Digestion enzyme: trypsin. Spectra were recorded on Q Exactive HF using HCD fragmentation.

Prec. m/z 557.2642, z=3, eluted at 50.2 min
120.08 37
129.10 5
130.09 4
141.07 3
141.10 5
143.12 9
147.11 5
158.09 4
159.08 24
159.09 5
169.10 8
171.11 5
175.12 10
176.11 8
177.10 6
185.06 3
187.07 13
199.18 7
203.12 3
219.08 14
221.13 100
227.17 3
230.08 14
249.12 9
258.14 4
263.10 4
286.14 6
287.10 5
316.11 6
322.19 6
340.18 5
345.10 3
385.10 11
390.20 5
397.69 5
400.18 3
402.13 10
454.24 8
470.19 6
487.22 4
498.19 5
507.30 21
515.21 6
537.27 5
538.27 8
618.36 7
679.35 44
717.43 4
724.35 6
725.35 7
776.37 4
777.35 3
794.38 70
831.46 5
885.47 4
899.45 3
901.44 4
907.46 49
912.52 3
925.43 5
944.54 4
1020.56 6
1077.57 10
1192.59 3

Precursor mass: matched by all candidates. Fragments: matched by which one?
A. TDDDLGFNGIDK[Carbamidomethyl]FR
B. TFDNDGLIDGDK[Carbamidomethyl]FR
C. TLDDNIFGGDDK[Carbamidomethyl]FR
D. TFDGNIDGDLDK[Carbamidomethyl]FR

B

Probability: 90%
Interpreted peaks: 120.08 (imm. F) | 143.12 (int. GL-CO) | 158.09 (y1-NH3+) | 171.11 (int. GL) | 175.12 (y1+) | 199.18 (int. LI-CO) | 221.13 (a2+) | 227.17 (int. LI) | 230.08 (int. DN) | 249.12 (b2+) | 263.10 (int. FD) | 286.14 (int. DGL) | 287.10 (int. NDG) | 322.19 (y2+) | 340.18 (y5++) | 345.10 (int. DND) | 397.69 (y6++) | 400.18 (int. NDGL) | 402.13 (int. DNDG) | 454.24 (y7++) | 507.30 (y3+) | 679.35 (y5+) | 776.37 (y6-H2O+) | 777.35 (y6-NH3+) | 794.38 (y6+) | 907.46 (y7+) | 1020.56 (y8+) | 1077.57 (y9+) | 1192.59 (y10+)